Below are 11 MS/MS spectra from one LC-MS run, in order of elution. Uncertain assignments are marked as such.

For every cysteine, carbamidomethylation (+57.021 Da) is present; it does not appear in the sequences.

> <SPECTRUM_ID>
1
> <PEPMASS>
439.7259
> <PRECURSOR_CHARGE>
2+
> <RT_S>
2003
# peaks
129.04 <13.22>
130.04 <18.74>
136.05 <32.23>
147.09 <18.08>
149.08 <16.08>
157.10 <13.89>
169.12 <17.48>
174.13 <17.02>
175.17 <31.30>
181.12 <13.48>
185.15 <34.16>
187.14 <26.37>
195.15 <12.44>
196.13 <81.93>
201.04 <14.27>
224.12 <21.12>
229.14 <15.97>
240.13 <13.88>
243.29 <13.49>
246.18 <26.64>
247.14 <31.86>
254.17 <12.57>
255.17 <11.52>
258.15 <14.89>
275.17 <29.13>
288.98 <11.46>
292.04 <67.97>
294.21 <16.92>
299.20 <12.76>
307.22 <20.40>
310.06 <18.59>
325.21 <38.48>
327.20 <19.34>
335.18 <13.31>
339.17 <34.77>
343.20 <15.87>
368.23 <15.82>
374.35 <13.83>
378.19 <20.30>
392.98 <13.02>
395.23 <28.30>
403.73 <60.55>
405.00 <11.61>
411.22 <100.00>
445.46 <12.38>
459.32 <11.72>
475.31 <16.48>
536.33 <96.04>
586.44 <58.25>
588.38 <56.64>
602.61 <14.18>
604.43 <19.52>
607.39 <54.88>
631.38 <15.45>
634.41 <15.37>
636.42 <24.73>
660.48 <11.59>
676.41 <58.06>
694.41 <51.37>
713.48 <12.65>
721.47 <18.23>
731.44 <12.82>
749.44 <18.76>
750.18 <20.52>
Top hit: no reliable match

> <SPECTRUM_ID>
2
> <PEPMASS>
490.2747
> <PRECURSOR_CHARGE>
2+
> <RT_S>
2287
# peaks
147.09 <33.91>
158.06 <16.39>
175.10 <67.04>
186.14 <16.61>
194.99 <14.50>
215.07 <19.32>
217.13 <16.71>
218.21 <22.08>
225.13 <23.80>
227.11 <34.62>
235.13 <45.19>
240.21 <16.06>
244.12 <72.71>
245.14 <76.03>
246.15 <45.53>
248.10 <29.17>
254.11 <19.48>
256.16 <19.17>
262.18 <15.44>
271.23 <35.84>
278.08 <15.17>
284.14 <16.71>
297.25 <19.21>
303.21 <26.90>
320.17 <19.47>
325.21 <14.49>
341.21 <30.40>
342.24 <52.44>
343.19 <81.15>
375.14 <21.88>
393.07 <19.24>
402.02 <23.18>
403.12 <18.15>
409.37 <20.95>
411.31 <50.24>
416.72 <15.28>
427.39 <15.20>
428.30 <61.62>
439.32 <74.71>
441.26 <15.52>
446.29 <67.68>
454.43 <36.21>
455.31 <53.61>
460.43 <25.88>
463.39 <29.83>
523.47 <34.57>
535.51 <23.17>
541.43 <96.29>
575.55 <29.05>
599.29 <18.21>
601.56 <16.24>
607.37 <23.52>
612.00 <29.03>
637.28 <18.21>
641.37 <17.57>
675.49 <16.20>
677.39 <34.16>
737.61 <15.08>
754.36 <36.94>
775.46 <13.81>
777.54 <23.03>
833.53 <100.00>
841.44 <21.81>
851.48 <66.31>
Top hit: FGPHPTPVK
Assignment confidence: 80%
Annotation: y(1) 147.09, y(5)++ 271.23, b(3)-H2O 284.14, y(3)-H2O 325.21, y(3) 343.19, b(4) 439.32, y(5) 541.43, b(6) 637.28, y(7) 775.46, b(8) 833.53

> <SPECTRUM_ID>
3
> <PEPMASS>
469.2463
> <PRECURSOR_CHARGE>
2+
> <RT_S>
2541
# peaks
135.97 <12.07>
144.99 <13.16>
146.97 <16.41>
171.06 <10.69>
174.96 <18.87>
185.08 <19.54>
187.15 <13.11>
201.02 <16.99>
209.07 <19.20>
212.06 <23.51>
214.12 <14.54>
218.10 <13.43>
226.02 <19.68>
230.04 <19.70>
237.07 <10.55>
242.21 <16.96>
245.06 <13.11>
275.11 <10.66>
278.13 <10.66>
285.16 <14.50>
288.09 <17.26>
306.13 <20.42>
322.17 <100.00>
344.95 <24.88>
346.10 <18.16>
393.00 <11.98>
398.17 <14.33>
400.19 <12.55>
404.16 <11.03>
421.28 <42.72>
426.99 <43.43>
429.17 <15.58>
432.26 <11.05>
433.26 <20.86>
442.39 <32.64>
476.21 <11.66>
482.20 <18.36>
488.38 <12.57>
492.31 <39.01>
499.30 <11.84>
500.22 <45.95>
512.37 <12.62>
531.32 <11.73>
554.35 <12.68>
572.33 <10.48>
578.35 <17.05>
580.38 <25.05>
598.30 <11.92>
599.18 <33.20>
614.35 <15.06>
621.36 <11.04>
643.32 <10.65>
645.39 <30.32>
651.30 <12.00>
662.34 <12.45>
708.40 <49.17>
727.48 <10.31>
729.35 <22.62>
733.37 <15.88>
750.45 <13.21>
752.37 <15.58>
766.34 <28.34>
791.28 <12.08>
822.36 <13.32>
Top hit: QTSEAVFR
Assignment confidence: 98%
Theoretical neutral mass: 936.4665 Da; Precursor mass error: +12.3 ppm; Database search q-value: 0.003
Annotation: b(2)-H2O 212.06, b(2) 230.04, y(2) 322.17, y(3) 421.28, b(4)-NH3 429.17, y(4) 492.31, b(5)-NH3 500.22, b(6)-H2O 598.30, y(5) 621.36, y(6) 708.40

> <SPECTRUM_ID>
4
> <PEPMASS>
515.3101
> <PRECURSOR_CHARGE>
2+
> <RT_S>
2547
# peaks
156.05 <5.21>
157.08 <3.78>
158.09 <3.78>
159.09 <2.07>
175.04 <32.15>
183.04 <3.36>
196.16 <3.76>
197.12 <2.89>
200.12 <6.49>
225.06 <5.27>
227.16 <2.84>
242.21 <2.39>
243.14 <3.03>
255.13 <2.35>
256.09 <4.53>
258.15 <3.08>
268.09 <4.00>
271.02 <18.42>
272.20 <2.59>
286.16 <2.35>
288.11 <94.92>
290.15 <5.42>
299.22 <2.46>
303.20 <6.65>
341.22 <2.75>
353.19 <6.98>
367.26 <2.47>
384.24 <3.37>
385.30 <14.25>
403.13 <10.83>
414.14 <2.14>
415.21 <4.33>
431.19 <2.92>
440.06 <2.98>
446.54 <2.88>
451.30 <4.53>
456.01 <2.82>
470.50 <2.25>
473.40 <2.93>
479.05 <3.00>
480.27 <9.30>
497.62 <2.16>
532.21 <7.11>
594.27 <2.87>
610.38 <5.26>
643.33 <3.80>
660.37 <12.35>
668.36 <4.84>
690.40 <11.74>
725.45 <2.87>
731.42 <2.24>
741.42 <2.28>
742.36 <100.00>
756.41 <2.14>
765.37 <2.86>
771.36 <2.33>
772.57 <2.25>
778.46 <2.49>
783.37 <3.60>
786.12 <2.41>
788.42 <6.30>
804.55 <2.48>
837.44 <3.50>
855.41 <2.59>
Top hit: unknown

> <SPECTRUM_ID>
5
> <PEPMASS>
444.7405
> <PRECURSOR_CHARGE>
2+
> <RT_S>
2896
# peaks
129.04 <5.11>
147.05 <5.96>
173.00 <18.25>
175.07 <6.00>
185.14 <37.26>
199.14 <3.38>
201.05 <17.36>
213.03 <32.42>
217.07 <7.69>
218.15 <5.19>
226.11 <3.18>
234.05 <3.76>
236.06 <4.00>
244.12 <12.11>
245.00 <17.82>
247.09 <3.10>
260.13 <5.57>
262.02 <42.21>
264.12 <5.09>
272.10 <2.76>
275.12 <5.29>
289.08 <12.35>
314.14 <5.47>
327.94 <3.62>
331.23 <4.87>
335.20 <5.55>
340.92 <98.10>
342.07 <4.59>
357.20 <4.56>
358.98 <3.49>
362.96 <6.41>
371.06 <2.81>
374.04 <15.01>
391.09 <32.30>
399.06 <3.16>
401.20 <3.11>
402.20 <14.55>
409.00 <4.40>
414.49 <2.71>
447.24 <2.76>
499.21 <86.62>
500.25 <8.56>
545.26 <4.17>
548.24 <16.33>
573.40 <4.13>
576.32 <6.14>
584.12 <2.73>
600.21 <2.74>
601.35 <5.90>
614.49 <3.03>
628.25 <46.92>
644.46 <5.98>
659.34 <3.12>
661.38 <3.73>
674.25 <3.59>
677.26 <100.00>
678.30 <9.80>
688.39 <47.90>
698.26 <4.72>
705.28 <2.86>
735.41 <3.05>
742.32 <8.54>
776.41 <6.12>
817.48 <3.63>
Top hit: AEDELLAK
Assignment confidence: 75%
Annotation: y(1)-H2O 129.04, y(1) 147.05, a(2) 173.00, b(2) 201.05, y(3)-NH3 314.14, y(3) 331.23, y(5) 573.40, y(6) 688.39, b(7) 742.32, y(7) 817.48

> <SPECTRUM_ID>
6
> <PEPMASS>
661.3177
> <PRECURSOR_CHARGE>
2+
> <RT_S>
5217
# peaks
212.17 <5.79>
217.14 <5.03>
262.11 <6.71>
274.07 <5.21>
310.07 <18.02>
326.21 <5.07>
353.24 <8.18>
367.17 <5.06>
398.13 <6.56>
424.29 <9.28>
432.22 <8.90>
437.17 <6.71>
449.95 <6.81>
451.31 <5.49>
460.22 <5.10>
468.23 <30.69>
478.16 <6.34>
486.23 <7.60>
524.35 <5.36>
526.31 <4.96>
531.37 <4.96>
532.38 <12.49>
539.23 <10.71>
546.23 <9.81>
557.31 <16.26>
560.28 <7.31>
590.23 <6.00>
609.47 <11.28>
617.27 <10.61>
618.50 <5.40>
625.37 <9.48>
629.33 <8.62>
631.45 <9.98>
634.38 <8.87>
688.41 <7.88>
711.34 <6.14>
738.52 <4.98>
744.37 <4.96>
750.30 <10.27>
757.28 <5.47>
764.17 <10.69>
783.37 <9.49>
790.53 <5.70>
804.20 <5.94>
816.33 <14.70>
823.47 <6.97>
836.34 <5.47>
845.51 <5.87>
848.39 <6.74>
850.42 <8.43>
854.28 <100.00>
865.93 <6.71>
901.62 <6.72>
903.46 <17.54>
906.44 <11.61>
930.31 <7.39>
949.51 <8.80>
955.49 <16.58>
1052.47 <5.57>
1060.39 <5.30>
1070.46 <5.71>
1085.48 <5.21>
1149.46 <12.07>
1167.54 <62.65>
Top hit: GPPDTPFAGGSYR
Assignment confidence: 90%
Theoretical neutral mass: 1320.6099 Da; Precursor mass error: +8.3 ppm; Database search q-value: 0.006
Annotation: b(4) 367.17, b(5) 468.23, y(5) 539.23, y(7) 757.28, b(8) 783.37, y(8)-H2O 836.34, y(8) 854.28, y(9) 955.49, y(10)-H2O 1052.47, y(10) 1070.46, y(11)-H2O 1149.46, y(11) 1167.54

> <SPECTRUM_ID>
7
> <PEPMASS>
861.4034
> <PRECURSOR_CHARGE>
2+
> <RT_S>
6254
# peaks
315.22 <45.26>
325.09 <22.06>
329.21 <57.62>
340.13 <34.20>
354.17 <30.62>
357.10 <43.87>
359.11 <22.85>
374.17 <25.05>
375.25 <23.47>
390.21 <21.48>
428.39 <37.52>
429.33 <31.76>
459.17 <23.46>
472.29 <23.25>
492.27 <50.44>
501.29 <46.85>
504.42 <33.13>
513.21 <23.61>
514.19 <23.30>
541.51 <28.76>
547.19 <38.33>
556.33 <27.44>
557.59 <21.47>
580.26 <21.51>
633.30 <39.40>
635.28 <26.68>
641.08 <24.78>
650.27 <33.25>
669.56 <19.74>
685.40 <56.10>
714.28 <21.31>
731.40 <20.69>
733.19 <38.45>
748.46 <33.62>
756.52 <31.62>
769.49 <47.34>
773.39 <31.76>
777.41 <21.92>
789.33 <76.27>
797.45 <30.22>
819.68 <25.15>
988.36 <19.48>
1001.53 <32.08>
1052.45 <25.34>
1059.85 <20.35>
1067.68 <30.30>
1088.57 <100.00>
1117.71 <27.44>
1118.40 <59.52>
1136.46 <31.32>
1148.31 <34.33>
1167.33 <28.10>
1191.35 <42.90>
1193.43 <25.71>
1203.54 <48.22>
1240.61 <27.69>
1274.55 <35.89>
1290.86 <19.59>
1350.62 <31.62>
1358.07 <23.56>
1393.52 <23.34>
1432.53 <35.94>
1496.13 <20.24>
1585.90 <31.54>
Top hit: LNGSFDNEGSCLVGPR
Assignment confidence: 90%
Theoretical neutral mass: 1720.7839 Da; Precursor mass error: +4.9 ppm; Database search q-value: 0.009
Annotation: y(3) 329.21, b(4)-H2O 354.17, y(4) 428.39, b(5)-H2O 501.29, y(5) 541.51, b(7)-NH3 731.40, b(7) 748.46, y(10) 1088.57, y(11) 1203.54, y(12) 1350.62, b(13) 1393.52

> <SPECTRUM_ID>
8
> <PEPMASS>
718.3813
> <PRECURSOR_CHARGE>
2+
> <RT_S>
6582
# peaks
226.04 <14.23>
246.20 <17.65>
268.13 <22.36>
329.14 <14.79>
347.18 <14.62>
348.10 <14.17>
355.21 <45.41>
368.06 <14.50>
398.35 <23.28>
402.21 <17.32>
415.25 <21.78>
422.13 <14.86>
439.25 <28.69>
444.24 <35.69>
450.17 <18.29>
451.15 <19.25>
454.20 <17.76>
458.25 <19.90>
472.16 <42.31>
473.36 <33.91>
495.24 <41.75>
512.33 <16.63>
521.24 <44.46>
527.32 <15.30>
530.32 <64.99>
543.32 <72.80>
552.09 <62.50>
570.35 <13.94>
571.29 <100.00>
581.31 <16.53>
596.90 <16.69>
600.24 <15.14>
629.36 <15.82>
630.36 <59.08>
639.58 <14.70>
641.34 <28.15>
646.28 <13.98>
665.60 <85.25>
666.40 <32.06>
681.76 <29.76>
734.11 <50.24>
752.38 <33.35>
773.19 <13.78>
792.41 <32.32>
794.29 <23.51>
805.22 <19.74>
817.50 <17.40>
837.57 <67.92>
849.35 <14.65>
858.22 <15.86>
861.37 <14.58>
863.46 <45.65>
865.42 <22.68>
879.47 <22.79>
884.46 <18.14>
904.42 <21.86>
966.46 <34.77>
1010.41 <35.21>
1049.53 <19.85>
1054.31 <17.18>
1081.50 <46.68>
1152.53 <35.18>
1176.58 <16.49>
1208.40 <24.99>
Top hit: unknown

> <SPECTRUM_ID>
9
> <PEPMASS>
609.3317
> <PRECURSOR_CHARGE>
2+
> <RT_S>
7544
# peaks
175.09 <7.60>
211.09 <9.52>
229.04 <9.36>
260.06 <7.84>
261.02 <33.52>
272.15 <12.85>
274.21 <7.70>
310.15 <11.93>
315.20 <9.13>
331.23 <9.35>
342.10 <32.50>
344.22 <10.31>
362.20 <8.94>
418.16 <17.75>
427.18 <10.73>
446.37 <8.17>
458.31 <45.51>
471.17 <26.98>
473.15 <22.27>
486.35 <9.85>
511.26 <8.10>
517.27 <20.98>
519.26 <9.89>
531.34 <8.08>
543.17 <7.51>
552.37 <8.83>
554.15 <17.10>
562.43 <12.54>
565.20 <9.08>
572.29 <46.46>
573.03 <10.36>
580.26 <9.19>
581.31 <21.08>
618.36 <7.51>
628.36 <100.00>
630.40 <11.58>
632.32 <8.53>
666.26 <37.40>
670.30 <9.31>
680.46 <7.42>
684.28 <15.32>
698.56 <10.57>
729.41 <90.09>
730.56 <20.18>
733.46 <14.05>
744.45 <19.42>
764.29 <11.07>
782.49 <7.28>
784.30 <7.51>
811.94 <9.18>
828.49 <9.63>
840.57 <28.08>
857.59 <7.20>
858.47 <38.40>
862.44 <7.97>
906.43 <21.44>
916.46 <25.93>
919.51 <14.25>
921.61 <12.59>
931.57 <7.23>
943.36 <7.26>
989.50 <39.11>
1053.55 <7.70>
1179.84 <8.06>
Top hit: EVMETPLSALK
Assignment confidence: 99%
Theoretical neutral mass: 1216.6373 Da; Precursor mass error: +9.5 ppm; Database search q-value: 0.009; Organism: Leishmania donovani
Annotation: b(2)-H2O 211.09, b(2) 229.04, y(2) 260.06, y(3) 331.23, b(3)-H2O 342.10, y(4) 418.16, b(4)-H2O 471.17, y(5) 531.34, b(5)-H2O 572.29, y(6) 628.36, y(7) 729.41, y(7) isotope 730.56, b(7)-H2O 782.49, y(8) 858.47, y(9) 989.50, b(10)-H2O 1053.55

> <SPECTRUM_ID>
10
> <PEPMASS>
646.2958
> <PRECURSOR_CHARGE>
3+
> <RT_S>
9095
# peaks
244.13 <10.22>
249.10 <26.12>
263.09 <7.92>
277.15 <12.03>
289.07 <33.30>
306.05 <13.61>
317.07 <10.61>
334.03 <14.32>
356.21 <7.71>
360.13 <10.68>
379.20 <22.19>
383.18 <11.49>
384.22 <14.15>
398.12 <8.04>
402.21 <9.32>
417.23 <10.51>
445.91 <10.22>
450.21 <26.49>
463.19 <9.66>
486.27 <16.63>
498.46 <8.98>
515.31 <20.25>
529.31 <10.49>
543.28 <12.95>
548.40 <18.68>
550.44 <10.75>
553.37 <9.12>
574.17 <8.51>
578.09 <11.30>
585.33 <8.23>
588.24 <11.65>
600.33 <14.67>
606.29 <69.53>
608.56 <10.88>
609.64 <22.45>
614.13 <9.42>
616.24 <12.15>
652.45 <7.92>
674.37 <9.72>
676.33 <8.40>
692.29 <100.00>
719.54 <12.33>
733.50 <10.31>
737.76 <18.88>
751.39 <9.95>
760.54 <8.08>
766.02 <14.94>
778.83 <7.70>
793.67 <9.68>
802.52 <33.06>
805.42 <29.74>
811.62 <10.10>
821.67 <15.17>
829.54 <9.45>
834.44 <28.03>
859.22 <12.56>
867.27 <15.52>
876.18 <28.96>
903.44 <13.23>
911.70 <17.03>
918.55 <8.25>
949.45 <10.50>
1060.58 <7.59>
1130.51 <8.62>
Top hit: no reliable match

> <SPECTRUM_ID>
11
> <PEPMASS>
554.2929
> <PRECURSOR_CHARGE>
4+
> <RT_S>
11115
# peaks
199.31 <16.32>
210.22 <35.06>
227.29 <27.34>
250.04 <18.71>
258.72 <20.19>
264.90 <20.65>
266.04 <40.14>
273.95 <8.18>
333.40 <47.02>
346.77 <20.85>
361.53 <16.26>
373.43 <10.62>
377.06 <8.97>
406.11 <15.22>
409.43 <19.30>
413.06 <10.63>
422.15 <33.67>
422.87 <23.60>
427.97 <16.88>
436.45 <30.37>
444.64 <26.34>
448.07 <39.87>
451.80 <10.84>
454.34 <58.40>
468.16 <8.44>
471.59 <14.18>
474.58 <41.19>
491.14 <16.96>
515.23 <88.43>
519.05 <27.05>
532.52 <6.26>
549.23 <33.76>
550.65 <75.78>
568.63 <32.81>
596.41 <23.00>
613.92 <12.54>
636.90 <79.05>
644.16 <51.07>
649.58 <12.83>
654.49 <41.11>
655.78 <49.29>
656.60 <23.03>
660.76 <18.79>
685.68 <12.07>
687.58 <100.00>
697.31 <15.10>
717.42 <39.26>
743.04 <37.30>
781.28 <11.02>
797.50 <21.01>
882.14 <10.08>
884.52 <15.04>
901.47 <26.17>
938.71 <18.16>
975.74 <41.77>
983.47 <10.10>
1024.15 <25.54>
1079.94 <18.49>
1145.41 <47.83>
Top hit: no peptide assigned

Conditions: The origin of the sample is Leishmania donovani. Sample conditions: strain: HU3; material: promastigote cells; time: mid-logarithmic growth phase; medium: RPMI with 10% fetal bovine serum and hemin. Digest: trypsin. The instrument used was LTQ Orbitrap Velos. Low-resolution MS/MS; allow 0.5 m/z on fragment masses.